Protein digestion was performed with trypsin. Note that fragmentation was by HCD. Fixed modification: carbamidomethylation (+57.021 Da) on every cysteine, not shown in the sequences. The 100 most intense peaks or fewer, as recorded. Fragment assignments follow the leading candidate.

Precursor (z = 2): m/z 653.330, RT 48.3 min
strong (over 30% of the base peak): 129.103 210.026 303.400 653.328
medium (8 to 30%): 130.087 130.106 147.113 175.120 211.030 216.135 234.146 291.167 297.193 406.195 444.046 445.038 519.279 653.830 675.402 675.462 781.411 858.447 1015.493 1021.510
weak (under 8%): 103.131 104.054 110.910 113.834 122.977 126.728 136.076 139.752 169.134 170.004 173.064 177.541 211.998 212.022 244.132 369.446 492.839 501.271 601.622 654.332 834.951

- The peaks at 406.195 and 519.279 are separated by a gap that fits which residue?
  The gap is 113.084, which matches leucine or isoleucine (L/I), residue mass 113.084.

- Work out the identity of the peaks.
  147.113 → y1 +K
234.146 → y2 +S
291.167 → y3 +G
406.195 → y4 +N(deam)
519.279 → y5 +I
781.411 → y7 +YV
244.132 → b2 +KD
1015.493 → b9
129.103 → y1-H2O
130.087 → y1-NH3
501.271 → y5-H2O
216.135 → a2
653.328 → precursor^2
136.076 → immonium Y
130.106 → y1-H2O isotope
653.830 → precursor^2 isotope
654.332 → precursor^2 2nd isotope

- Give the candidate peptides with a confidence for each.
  {"KDGSHYVIN(deam)GSK": "secure"}

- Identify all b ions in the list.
  b2 and b9.

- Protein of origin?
  Short/branched chain specific acyl-CoA dehydrogenase, mitochondrial (CG3902, Q95U46), residues 174 to 185 (other genes whose proteins hold it: 1).

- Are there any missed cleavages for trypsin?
  n = 1; after K1.

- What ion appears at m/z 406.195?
  The signal at m/z 406.195 corresponds to y4, namely the last 4 residues (NGSK), charge 1+.